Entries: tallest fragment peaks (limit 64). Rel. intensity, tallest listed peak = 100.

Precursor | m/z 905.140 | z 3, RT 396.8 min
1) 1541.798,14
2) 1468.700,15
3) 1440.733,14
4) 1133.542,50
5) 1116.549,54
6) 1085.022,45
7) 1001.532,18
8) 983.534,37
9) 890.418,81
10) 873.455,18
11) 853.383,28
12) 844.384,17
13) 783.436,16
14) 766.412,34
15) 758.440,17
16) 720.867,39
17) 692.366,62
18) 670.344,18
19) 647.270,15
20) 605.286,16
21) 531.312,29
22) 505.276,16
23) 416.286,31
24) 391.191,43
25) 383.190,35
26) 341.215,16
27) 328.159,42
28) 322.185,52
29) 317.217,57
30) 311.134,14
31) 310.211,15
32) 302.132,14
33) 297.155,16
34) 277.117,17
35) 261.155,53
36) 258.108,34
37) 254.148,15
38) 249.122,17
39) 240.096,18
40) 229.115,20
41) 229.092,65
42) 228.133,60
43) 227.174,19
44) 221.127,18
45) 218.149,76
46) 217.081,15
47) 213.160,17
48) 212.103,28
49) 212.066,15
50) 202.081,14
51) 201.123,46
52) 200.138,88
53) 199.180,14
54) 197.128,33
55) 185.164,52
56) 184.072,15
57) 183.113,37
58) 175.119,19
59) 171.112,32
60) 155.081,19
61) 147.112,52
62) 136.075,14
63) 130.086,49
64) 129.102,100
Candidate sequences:
1. NNVTQLLLTFEGPGLDQDNIDVVAK	99%
Modified residues: none | Molecular formula: C119H193N31O41 | Monoisotopic mass: 2712.3970 Da | Matched intensity: 49% | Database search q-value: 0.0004 | From protein: FAM124 domain-containing protein (TRIADDRAFT_53522, B3RPG1) | Residues: 59-83 | Neutral mass: 2712.398 Da | Stretches of unproven order: T4-L6, L8-E11, P13-L15, N19-I20
Annotation:
- 129.102: y1-H2O
- 130.086: y1-NH3
- 147.112: y1
- 200.138: y2-H2O
- 201.123: y2-NH3
- 212.066: b2-NH3
- 212.103: GPG internal
- 218.149: y2
- 229.092: b2
- 311.134: b3-NH3
- 317.217: y3
- 328.159: b3
- 383.190: PGLD internal
- 416.286: y4
- 531.312: y5
- 670.344: b6
- 692.366: y13(2+)
- 720.867: y14(2+)
- 758.440: y7
- 766.412: b7-NH3
- 783.436: b7
- 873.455: y8
- 1001.532: y9
- 1116.549: y10
- 1440.733: y14

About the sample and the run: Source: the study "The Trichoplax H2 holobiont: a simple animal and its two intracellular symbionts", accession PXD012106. Organism: Trichoplax sp. H2. Sample details: material: whole animals. The peptides result from digestion with trypsin. Data were collected with HCD fragmentation on Q Exactive.